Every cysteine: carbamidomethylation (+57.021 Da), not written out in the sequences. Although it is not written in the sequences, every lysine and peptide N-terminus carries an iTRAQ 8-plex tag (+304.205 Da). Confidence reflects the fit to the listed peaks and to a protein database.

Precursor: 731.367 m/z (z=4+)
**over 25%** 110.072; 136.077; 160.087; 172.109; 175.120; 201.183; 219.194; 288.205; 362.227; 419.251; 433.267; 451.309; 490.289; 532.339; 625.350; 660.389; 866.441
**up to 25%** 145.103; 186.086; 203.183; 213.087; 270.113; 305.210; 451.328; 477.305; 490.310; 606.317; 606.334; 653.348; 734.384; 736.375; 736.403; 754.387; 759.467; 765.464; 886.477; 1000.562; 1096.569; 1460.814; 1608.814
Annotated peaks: y(1) +K (451.309), y(4) +NSL (765.464), y(11) (1608.814), b(1) +G (362.227), b(2) +A (433.267), b(3) +G (490.289), b(4) +Y (653.348), b(5) +T (754.387), b(5)-H2O (736.375), a(4) (625.350), immonium H (110.072), immonium Y (136.077), cleaved tag (305.210)
Peptide candidates:
  GAGYTFGQDISEQFNHTNSLK	probable
Mods: only the fixed ones
Formula: C115[13C]14H196N34[15N]2O41
Monoisotopic mass: 2921.4769 Da
Intensity explained: 35%
Bonds covered: 8 of 20

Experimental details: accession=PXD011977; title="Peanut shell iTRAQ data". Biological source: Arachis hypogaea. Experimental condition: run type: fraction series; material: shell; extract: high-pH reversed-phase peptide fraction; itraq channels: mixed treatment conditions. Proteins were subjected to digestion with trypsin. The peptides were measured on TripleTOF 5600.